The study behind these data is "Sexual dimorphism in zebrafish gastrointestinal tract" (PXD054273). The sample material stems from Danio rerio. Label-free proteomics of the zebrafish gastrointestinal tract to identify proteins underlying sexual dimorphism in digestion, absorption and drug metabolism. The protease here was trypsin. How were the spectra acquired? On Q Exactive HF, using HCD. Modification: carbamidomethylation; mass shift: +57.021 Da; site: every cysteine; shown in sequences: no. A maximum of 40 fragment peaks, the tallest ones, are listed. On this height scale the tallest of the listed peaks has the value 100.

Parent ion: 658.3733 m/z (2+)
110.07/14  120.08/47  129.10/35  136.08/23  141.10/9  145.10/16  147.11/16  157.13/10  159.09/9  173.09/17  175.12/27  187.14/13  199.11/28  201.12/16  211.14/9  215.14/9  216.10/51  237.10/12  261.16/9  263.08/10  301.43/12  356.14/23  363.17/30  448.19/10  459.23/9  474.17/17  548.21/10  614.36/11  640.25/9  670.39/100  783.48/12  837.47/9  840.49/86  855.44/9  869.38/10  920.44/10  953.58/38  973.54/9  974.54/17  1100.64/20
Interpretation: TNFLGLPALVDR
Certainty: confident
Other candidates: n/a
Elemental formula: C60H98N16O17
Calculated mass: 1314.7296 Da
Intensity explained: 53%
Bonds covered: 6 of 11
Species: Danio rerio
Fragment matches:
- 175.12: y1
- 670.39: y6
- 783.48: y7
- 840.49: y8
- 953.58: y9
- 1100.64: y10
- 216.10: b2
- 363.17: b3
- 459.23: b4-NH3
- 211.14: internal LP
- 261.16: internal FL
- 120.08: F immonium